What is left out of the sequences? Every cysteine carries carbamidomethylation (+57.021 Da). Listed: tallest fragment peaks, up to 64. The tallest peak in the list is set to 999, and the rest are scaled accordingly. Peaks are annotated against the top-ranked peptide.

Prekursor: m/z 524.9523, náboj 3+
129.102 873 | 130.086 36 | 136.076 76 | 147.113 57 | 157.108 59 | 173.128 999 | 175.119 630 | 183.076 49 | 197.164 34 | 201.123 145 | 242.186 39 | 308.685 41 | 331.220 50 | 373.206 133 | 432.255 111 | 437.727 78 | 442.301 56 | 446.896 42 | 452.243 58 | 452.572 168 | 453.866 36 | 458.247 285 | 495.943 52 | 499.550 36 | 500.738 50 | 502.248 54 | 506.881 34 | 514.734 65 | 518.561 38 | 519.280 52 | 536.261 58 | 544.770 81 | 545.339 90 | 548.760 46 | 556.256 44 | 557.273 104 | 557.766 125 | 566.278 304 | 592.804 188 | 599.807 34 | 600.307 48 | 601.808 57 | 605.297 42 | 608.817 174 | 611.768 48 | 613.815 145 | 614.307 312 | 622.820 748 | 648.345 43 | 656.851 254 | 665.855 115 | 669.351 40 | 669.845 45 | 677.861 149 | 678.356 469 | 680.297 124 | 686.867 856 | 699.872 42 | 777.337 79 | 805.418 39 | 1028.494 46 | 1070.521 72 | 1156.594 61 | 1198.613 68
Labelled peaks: 173.128: a2+; 686.867: y10++; 622.820: y9++; 175.119: y1+; 678.356: y10-NH3++; 614.307: y9-NH3++; 566.278: y8++; 458.247: y10+++; 677.861: y10-H2O++; 613.815: y9-H2O++; 201.123: b2+; 373.206: y5++; 557.766: y8-NH3++; 557.273: y8-H2O++; 437.727: y6++; 157.108: y1-H2O+; 442.301: b4+; 502.248: y7++; 519.280: prec-NH3+++; 495.943: y11+++; 331.220: y2+; 699.872: b11++; 308.685: y4++; 242.186: int. IK
Peptide matches: {"SIKLQEEERERR": "confident"}
PTMs: none | Calculated mass: 1571.8380 Da | Precursor mass error: -1.8 ppm | Matched intensity: 62% | Organism: Homo sapiens | Order taken from the database: R9-E10

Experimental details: The sample comes from Homo sapiens. Fragmented using HCD.